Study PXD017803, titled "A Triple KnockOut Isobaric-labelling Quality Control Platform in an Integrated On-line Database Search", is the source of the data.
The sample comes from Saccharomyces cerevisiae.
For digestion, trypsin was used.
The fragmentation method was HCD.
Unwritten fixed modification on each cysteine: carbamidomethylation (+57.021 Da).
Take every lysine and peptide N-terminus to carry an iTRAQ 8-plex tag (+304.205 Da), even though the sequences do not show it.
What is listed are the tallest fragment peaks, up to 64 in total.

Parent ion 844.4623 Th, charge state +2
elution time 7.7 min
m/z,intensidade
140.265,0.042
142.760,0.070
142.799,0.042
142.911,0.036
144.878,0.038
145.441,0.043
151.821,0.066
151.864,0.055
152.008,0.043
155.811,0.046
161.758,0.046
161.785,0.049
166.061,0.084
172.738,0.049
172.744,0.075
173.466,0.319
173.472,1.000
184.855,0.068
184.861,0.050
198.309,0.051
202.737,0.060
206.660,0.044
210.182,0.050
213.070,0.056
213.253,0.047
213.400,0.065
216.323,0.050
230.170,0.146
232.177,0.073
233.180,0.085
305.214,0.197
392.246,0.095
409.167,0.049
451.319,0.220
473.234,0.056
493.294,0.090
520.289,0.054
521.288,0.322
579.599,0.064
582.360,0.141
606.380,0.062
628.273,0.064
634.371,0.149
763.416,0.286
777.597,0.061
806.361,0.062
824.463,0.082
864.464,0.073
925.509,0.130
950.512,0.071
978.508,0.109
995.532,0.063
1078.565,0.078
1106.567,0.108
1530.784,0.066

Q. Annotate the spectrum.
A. [(451.32, "y1"), (582.36, "y2"), (824.46, "y4"), (925.51, "y5"), (392.25, "b1"), (521.29, "b2"), (634.37, "b3"), (763.42, "b4"), (864.46, "b5"), (978.51, "b6"), (1106.57, "b7"), (493.29, "a2"), (606.38, "a3"), (950.51, "a6"), (1078.57, "a7"), (305.21, "tag ion")]

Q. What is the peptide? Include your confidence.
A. SELETNQMK
Match confidence: very strong, 99%

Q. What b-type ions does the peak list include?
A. b1, b2, b3, b4, b5, b6 and b7.

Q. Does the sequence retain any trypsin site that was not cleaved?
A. Zero.